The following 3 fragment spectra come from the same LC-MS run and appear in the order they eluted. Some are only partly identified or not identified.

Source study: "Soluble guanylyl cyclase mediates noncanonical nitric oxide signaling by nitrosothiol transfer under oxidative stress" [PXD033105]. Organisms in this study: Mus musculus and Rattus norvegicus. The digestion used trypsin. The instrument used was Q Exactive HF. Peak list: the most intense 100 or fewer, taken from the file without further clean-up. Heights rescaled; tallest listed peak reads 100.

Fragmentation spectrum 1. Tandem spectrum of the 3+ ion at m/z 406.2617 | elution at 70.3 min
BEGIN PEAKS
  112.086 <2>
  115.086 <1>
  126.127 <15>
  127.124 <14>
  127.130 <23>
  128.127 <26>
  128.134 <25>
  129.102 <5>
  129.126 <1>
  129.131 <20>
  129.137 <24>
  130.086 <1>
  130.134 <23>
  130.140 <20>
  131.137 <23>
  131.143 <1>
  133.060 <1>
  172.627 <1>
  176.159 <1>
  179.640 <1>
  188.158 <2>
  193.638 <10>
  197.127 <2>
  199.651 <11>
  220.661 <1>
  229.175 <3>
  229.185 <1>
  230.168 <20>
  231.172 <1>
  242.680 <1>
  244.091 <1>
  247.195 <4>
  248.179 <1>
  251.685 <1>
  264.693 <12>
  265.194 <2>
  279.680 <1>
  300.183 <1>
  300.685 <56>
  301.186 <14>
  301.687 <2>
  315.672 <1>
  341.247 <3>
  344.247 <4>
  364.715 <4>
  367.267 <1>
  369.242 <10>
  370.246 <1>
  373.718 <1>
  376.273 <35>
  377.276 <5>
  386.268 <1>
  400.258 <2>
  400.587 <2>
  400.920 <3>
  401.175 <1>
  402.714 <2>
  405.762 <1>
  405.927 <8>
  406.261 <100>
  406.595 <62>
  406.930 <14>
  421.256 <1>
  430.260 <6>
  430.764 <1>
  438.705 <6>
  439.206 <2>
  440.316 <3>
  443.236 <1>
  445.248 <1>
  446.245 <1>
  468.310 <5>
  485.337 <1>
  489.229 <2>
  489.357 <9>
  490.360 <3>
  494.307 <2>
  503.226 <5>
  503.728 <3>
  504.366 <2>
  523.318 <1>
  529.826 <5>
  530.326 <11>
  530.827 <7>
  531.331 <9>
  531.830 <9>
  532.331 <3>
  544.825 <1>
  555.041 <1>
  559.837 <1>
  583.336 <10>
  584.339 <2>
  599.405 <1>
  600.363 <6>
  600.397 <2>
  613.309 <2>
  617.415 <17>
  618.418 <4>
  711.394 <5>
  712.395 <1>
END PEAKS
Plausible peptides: no reliable match

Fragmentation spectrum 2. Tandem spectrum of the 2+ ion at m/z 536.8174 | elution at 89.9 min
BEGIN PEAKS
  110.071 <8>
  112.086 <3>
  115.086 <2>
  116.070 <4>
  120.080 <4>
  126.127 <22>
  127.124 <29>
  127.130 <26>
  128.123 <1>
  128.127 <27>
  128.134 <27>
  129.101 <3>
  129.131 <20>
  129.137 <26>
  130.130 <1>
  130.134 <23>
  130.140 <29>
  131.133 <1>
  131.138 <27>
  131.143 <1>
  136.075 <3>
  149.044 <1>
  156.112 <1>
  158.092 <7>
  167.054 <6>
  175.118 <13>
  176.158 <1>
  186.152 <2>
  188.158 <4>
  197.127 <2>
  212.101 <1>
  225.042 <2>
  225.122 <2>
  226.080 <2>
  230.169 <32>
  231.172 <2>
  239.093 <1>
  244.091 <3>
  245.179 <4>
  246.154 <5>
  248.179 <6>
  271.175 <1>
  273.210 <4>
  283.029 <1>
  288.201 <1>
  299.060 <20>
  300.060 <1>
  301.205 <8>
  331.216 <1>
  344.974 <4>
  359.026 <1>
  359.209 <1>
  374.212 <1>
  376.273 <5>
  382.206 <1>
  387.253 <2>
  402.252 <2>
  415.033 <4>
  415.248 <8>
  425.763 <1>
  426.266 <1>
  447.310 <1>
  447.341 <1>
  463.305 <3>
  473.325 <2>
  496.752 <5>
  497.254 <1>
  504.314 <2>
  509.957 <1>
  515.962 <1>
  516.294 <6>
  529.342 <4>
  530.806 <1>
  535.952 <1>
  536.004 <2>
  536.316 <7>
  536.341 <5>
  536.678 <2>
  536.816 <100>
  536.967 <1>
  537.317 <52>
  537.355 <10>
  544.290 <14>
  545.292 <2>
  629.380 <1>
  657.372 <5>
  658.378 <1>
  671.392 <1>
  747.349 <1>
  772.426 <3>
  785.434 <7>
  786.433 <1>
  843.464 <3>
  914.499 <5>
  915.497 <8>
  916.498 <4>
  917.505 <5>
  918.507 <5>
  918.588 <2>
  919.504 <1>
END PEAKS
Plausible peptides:
  (tmt)-ANELQLR (60%)
Assigned peaks: Imm-R-NH3 at 112.086, reporter ion at 126.127, reporter ion at 127.124, reporter ion at 127.130, reporter ion at 128.123, reporter ion at 128.127, reporter ion at 128.134, reporter ion at 129.131, reporter ion at 129.137, reporter ion at 130.130, reporter ion at 130.134, reporter ion at 130.140, reporter ion at 131.133, reporter ion at 131.138, reporter ion at 131.143, y1-NH3 at 158.092, y1 at 175.118, tag ion at 230.169, tag ion M+1 at 231.172, y2-NH3 at 271.175, a1 at 273.210, y2 at 288.201, b1 at 301.205, a2 at 387.253, b2 at 415.248, a3 at 516.294, y4 at 529.342, p^2+ at 536.816, p^2+ M+1 at 537.317, b3 at 544.290, b3 M+1 at 545.292, a4 at 629.380, b4 at 657.372, b4 M+1 at 658.378, y6 at 772.426, b5 at 785.434, b5 M+1 at 786.433

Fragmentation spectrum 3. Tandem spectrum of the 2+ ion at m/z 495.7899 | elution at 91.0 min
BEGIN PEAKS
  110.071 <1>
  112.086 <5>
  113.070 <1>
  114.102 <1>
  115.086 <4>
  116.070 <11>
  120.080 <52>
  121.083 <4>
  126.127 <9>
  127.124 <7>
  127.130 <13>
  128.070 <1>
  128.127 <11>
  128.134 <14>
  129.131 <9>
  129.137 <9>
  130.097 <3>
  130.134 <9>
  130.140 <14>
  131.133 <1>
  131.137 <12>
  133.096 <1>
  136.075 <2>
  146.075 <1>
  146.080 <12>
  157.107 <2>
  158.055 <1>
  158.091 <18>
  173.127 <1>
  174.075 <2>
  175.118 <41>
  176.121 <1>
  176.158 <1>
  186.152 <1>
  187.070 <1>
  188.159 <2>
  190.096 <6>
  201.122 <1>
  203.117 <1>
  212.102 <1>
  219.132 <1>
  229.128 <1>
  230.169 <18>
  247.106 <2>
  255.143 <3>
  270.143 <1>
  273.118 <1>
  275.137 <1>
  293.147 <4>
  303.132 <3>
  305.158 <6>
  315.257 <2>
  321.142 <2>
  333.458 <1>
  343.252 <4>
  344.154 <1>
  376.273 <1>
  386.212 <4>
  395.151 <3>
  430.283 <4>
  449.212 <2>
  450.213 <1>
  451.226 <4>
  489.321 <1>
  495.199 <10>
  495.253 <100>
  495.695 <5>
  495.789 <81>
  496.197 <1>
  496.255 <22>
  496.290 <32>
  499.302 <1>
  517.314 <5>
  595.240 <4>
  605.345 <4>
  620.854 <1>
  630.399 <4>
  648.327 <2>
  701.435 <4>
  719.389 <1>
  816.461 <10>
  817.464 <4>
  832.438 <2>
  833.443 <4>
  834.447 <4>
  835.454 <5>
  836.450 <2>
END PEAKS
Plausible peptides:
  (tmt)-LSSIADR (80%)
Assigned peaks: Imm-R-NH3 at 112.086, reporter ion at 126.127, reporter ion at 127.124, reporter ion at 127.130, reporter ion at 128.127, reporter ion at 128.134, reporter ion at 129.131, reporter ion at 129.137, reporter ion at 130.134, reporter ion at 130.140, reporter ion at 131.133, reporter ion at 131.137, y1-H2O at 157.107, y1-NH3 at 158.091, y1 at 175.118, y1 M+1 at 176.121, tag ion at 230.169, y2-NH3 at 273.118, a1 at 315.257, b1 at 343.252, y3-NH3 at 344.154, b2 at 430.283, a3 at 489.321, p^2+ at 495.789, p^2+ M+1 at 496.290, b3-H2O at 499.302, b3 at 517.314, b4 at 630.399, y6 at 648.327, b5 at 701.435, b6 at 816.461, b6 M+1 at 817.464